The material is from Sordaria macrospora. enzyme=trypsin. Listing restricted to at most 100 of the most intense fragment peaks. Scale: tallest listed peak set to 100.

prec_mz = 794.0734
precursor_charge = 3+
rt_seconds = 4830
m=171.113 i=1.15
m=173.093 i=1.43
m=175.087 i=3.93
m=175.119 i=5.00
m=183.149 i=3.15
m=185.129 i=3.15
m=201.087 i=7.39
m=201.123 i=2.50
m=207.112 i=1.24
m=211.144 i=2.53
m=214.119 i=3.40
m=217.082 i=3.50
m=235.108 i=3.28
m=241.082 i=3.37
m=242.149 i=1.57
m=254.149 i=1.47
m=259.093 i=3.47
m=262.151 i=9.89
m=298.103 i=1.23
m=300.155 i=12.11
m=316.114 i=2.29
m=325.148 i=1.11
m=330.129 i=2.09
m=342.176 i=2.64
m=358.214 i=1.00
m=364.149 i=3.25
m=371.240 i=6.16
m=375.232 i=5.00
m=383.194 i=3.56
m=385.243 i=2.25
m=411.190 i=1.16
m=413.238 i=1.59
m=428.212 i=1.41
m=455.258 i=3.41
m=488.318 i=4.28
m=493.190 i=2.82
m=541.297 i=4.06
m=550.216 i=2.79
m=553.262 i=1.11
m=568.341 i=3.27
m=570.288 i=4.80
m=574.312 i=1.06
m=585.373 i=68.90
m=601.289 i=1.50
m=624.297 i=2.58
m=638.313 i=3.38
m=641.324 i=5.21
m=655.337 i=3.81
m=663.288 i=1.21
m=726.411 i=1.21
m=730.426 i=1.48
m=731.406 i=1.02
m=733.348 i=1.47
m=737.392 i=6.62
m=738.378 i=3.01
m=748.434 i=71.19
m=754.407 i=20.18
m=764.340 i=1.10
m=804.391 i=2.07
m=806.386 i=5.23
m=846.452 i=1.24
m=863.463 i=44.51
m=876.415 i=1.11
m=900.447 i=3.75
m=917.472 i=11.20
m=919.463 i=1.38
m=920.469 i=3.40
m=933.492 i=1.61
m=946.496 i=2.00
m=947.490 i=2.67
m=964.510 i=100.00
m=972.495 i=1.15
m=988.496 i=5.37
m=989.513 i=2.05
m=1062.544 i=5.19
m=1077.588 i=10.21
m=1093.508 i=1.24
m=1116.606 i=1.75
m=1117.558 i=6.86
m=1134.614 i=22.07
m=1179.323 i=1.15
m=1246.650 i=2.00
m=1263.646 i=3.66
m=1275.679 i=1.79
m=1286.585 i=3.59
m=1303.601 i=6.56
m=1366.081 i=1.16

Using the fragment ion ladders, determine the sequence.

Given a precursor m/z of 794.0734 and a charge of 3+, the neutral mass equals 2379.198 Da.

y series read C-terminus first; origin at water plus a proton (19.018):
y1 175.119: +156.101 = R
y2 262.151: +87.032 = S
y3 375.232: +113.081 = L/I
y4 488.318: +113.086 = L/I
y5 585.373: +97.055 = P
y6 748.434: +163.061 = Y
y7 863.463: +115.029 = D
y8 964.510: +101.047 = T
y9 1077.588: +113.078 = L/I
y10 1134.614: +57.026 = G
y11 1263.646: +129.032 = E
Gap from the last y ion to MH+: 1116.56 = a gap that this step does not resolve

b series, N-terminal end first, starting from the mass of a proton (1.007):
b2 185.129: +184.122 = possibly A + L/I
b3 300.155: +115.026 = D
b4 413.238: +113.083 = L/I
b5 541.297: +128.059 = Q
b6 655.337: +114.040 = N
b7 754.407: +99.070 = V
b8 917.472: +163.065 = Y
b9 988.496: +71.024 = A
b10 1117.558: +129.062 = E

The steps fix [184.122]DLQNVYAEEGLTDYPLLSR, where a mass stands for residues that they leave open. Mass does not tell L from I, so L stands for either.

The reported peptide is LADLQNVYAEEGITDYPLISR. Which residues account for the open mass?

The gap of 184.122 is LA, calculated 184.121.
Total: 2379.196 Da calculated, 2379.198 Da from the precursor.

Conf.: confident, 99%
Peak identities: {"175.119": "y1", "262.151": "y2", "375.232": "y3", "488.318": "y4", "585.373": "y5", "748.434": "y6", "863.463": "y7", "964.510": "y8", "1077.588": "y9", "1134.614": "y10", "1263.646": "y11", "920.469": "y16++", "185.129": "b2", "300.155": "b3", "413.238": "b4", "541.297": "b5", "655.337": "b6", "754.407": "b7", "917.472": "b8", "988.496": "b9", "1117.558": "b10", "1303.601": "b12", "358.214": "y3-NH3", "568.341": "y5-NH3", "730.426": "y6-H2O", "731.406": "y6-NH3", "946.496": "y8-H2O", "947.490": "y8-NH3", "1116.606": "y10-H2O", "638.313": "b6-NH3", "737.392": "b7-NH3", "900.447": "b8-NH3", "1286.585": "b12-NH3", "385.243": "a4", "726.411": "a7", "171.113": "int. GI", "173.093": "int. AE-CO", "183.149": "int. PL-CO", "201.087": "int. AE", "201.123": "int. IS", "207.112": "int. YA-CO", "211.144": "int. PL", "214.119": "int. NV", "217.082": "int. TD", "235.108": "int. YA", "241.082": "int. EE-H2O", "242.149": "int. LQ", "259.093": "int. EE", "298.103": "int. EEG-H2O", "316.114": "int. EEG", "330.129": "int. AEE", "342.176": "int. QNV", "364.149": "int. YAE", "428.212": "int. ADLQ", "455.258": "int. LQNV", "493.190": "int. YAEE"}